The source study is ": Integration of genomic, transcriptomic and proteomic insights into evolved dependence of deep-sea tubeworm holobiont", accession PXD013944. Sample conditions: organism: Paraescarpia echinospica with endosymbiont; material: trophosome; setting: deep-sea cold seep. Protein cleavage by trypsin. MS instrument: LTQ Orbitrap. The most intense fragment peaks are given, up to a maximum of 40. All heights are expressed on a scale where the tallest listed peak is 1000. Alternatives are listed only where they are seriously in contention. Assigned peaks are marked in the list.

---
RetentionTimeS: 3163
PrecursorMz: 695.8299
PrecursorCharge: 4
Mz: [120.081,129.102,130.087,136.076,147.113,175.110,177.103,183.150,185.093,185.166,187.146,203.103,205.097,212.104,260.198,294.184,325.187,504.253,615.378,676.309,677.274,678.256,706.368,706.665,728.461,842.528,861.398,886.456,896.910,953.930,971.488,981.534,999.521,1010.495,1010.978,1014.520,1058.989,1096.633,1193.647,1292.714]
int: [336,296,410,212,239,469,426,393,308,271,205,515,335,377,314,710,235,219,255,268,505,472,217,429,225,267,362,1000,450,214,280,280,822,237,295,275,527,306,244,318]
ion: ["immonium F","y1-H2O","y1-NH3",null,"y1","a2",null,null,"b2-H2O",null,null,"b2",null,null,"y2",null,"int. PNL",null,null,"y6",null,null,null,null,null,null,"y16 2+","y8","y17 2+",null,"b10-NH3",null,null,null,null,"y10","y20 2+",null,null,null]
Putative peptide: TTIGFGSPNLAGTHDC[Carbamidomethyl]HGAPLGDDEIK (confidence 90%)
Formula: C118H182N34O42S
Theoretical neutral mass: 2779.2872 Da
Precursor error: +1.2 ppm
Explained intensity: 43%
Observed mass: 2779.290 Da
Order not fixed by the main ion series: I3-S7, P8-L10, G12-H17, G18-A19, P20-L21, G22-E25